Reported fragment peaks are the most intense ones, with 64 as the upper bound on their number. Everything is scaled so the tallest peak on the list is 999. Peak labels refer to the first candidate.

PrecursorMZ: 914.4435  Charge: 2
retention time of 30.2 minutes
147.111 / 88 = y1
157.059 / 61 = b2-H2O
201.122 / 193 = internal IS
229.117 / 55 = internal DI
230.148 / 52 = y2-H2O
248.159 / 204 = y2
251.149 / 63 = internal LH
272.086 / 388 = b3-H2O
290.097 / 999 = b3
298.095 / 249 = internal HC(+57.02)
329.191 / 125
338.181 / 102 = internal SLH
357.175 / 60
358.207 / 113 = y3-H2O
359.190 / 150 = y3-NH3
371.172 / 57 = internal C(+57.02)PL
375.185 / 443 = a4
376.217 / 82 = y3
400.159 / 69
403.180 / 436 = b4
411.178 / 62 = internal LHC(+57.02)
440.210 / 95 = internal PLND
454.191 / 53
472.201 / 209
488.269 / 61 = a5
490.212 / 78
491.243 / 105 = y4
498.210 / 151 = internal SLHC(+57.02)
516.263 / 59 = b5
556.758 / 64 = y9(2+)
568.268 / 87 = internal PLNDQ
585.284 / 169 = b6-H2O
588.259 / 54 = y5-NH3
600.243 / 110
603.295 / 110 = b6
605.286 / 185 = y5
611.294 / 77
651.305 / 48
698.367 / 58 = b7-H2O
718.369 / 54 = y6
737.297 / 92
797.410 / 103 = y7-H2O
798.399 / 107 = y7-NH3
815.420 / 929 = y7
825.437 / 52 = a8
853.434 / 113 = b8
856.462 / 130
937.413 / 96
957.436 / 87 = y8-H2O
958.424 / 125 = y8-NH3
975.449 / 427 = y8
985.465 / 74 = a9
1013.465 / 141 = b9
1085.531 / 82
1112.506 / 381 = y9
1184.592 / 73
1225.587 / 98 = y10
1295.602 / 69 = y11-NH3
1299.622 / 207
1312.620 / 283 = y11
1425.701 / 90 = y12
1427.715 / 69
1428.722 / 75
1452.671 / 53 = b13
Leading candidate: SSDIISLHC(+57.02)PLNDQTK
Assignment confidence: confident
Next best: none
Elemental formula: C76H126N22O28S
Monoisotopic mass: 1826.8833 Da
Error: -5.9 ppm
Backbone bonds with an ion: 13 of 15
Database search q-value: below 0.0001
From protein: D-isomer specific 2-hydroxyacid dehydrogenase, NAD-binding (Fjoh_1917, A5FIM6)
Protein positions: 198-213
Protein's organism: Flavobacterium johnsoniae

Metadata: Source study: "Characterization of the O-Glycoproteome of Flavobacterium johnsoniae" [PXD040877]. The sample analysed here came from Flavobacterium johnsoniae UW101. The sample: strain: UW101; material: soluble fraction; extract: SDS-PAGE gel bands, trypsin digest. Digestion was done with trypsin. Mass spectrometer: Orbitrap Fusion Lumos.